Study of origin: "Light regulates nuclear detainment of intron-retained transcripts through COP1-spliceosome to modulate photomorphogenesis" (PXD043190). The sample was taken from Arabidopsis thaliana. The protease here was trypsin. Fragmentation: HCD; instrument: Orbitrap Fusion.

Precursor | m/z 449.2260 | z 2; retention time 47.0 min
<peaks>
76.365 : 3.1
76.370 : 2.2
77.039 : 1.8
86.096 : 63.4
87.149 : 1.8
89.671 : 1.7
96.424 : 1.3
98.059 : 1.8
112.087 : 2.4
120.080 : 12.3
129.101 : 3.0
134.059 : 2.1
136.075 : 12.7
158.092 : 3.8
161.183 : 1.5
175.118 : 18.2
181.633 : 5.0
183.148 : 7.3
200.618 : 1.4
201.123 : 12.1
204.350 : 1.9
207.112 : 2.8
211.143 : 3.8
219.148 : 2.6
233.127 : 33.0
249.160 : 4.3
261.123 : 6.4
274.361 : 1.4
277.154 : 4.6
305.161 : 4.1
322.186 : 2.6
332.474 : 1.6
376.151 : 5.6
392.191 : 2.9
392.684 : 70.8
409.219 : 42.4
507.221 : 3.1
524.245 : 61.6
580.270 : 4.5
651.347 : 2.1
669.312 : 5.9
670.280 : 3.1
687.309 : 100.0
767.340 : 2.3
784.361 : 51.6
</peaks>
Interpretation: IPYDSFR (confidence 99%)
PTMs: none | Calculated mass: 896.4392 Da | Mass error: -2.0 ppm | Intensity explained: 88% | Bond coverage: 6 of 6 | Neutral mass: 896.437 Da | Residues whose order the peaks leave open: none
Peaks accounted for:
<peaks>
76.365 : 3.1 "?"
76.370 : 2.2 "?"
77.039 : 1.8 "?"
86.096 : 63.4 "imm(L/I)"
87.149 : 1.8 "?"
89.671 : 1.7 "?"
96.424 : 1.3 "?"
98.059 : 1.8 "?"
112.087 : 2.4 "imm(R-NH3)"
120.080 : 12.3 "imm(F)"
129.101 : 3.0 "?"
134.059 : 2.1 "?"
136.075 : 12.7 "imm(Y)"
158.092 : 3.8 "y1-NH3"
161.183 : 1.5 "?"
175.118 : 18.2 "y1"
181.633 : 5.0 "?"
183.148 : 7.3 "a2"
200.618 : 1.4 "?"
201.123 : 12.1 "?"
204.350 : 1.9 "?"
207.112 : 2.8 "?"
211.143 : 3.8 "b2"
219.148 : 2.6 "?"
233.127 : 33.0 "int(PY-CO)"
249.160 : 4.3 "?"
261.123 : 6.4 "int(PY)"
274.361 : 1.4 "?"
277.154 : 4.6 "?"
305.161 : 4.1 "y2-NH3"
322.186 : 2.6 "y2"
332.474 : 1.6 "?"
376.151 : 5.6 "int(PYD)"
392.191 : 2.9 "y3-NH3"
392.684 : 70.8 "y6++"
409.219 : 42.4 "y3"
507.221 : 3.1 "y4-NH3"
524.245 : 61.6 "y4"
580.270 : 4.5 "?"
651.347 : 2.1 "?"
669.312 : 5.9 "?"
670.280 : 3.1 "y5-NH3"
687.309 : 100.0 "y5"
767.340 : 2.3 "y6-NH3"
784.361 : 51.6 "y6"
</peaks>